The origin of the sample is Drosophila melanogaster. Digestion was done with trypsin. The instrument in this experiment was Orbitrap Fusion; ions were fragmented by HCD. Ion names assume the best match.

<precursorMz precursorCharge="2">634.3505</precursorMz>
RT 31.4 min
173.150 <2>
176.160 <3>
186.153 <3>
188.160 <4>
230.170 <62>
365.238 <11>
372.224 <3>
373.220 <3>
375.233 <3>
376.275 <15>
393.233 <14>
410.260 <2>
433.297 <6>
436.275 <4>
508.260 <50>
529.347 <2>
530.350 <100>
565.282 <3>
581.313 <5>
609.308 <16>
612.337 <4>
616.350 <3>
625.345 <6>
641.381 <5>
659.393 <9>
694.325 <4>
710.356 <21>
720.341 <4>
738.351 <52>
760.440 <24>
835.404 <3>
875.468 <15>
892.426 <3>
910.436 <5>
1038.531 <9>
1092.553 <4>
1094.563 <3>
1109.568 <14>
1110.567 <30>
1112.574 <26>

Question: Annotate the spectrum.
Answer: [(376.275, "y1"), (433.297, "y2"), (530.350, "y3"), (659.393, "y4"), (760.440, "y5"), (875.468, "y6"), (393.233, "b1"), (508.260, "b2"), (609.308, "b3"), (738.351, "b4"), (835.404, "b5"), (892.426, "b6"), (641.381, "y4-H2O"), (720.341, "b4-H2O"), (365.238, "a1"), (581.313, "a3"), (710.356, "a4"), (625.345, "precursor-H2O^2"), (230.170, "intact tag")]

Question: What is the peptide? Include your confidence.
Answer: [TMT6plex]-YDTEPGK[TMT6plex]
Confidence: high, 99%